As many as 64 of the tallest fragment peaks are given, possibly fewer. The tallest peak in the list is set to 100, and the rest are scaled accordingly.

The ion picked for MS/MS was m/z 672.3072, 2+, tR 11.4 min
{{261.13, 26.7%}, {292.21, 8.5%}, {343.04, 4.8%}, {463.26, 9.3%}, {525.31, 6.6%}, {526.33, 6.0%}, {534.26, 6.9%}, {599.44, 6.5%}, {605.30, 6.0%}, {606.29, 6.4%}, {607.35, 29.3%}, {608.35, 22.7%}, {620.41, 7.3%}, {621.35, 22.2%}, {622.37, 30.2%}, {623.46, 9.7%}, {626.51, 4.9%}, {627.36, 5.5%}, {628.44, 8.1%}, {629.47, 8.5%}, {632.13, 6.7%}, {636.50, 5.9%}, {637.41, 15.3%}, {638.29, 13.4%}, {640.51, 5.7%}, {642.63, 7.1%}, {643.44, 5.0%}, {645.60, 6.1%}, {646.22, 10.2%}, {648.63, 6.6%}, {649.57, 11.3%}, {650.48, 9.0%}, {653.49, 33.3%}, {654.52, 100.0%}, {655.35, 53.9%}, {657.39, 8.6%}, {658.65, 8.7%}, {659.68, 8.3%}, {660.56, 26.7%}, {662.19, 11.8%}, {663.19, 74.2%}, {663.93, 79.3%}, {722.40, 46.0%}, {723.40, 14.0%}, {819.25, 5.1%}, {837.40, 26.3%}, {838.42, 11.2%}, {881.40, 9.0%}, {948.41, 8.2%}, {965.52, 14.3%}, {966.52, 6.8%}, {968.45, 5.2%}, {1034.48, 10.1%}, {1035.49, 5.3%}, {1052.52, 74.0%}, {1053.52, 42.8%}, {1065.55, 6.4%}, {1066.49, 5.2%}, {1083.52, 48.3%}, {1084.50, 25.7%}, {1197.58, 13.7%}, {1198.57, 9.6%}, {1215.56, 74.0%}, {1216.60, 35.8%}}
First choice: KYSQDTSASDGGK (prob. 99%)
PTMs: none; Molecular formula: C54H86N16O24; Precursor error: -0.2 ppm; Cleavages seen: 11 of 12; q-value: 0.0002; Protein's organism: Clostridioides difficile; Order taken from the database: none
Peak assignments: [(663.19, "precursor-H2O 2+"), (1052.52, "y11"), (1215.56, "y12"), (1083.52, "b10"), (722.40, "y8"), (1053.52, "y11 13C"), (1216.60, "y12 13C"), (622.37, "b5"), (261.13, "y3"), (837.40, "y9"), (1084.50, "b10 13C"), (621.35, "y7"), (965.52, "y10"), (723.40, "b6"), (1197.58, "b12"), (838.42, "y9 13C"), (1034.48, "y11-H2O"), (623.46, "b5 13C"), (463.26, "y5"), (881.40, "b8"), (292.21, "b2"), (948.41, "y10-NH3"), (534.26, "y6"), (966.52, "y10 13C"), (1065.55, "b10-H2O"), (605.30, "b5-NH3"), (968.45, "b9")]

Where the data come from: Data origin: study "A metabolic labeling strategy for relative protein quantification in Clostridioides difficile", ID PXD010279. Species: Clostridioides difficile 630. Sample details: strain: 630Δerm; material: cells; extract: cytosolic protein fraction; medium: brain heart infusion (BHI) complex medium; time: late exponential phase; internal standard: 15N-labelled cells grown on 15N-CDCM. Digest: trypsin. Instrument and fragmentation method: LTQ Orbitrap Velos, CID. Expect fragment mass errors of up to 0.5 m/z.